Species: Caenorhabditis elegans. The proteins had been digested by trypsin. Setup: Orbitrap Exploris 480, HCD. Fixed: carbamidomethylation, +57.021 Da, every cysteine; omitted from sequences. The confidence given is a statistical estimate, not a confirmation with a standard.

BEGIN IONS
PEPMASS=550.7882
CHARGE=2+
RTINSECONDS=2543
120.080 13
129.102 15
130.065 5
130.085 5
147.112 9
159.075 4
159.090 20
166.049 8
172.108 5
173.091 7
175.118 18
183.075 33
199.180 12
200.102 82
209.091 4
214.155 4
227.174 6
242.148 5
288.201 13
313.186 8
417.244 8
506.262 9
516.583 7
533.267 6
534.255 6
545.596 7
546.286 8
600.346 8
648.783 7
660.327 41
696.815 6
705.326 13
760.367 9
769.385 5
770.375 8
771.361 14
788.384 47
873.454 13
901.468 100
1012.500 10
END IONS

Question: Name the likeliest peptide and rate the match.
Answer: AQLQNEEIR - firm

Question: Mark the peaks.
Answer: 172.11 (a2), 175.12 (y1), 183.08 (b2-NH3), 200.10 (b2), 214.16 (QL-CO internal), 242.15 (QL internal), 288.20 (y2), 313.19 (b3), 417.24 (y3), 506.26 (y8-H2O++), 546.29 (y4), 660.33 (y5), 770.38 (y6-H2O), 771.36 (y6-NH3), 788.38 (y6), 901.47 (y7), 1012.50 (y8-NH3)